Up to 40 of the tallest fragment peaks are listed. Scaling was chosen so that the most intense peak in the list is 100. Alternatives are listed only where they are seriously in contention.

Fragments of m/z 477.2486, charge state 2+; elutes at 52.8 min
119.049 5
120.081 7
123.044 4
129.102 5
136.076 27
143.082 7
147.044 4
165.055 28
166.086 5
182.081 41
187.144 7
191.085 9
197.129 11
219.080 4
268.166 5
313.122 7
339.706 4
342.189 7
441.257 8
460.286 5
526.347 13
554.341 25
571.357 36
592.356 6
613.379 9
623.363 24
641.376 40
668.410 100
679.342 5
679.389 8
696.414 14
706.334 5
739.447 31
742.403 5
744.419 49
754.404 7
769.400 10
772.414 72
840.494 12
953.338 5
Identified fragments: y1 (182.081), y2 (313.122), b3 (342.189), b4 (441.257), b5 (554.341), b6 (641.376), b7 (772.414), b6-H2O (623.363), b7-H2O (754.404), a5 (526.347), a6 (613.379), a7 (744.419), immonium Y (136.076)
Putative peptide: GQRVISMY (confidence 0.99)
Mods: none
Elemental formula: C41H68N12O12S
Mass error: +2.7 ppm
Explained intensity: 49%
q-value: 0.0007
Protein match: Stalled ribosome sensor GCN1 (GCN1, Q92616)
Protein positions: 1801-1808
Measured neutral mass: 952.483 Da
Further peaks fit a co-eluting peptide: ITAPPSRVL [z=2] - y5 (571.357), y6 (668.410), y7 (739.447), y8 (840.494)

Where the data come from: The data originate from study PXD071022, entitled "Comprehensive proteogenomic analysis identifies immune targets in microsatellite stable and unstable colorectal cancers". In terms of species, the sample is from Homo sapiens. The sample: material: primary tumor tissue (colon); clinical group: colorectal adenocarcinoma; extract: HLA class I peptides (W6/32 immunoprecipitation). The samples were not digested with a protease. Data acquired on Orbitrap Ascend.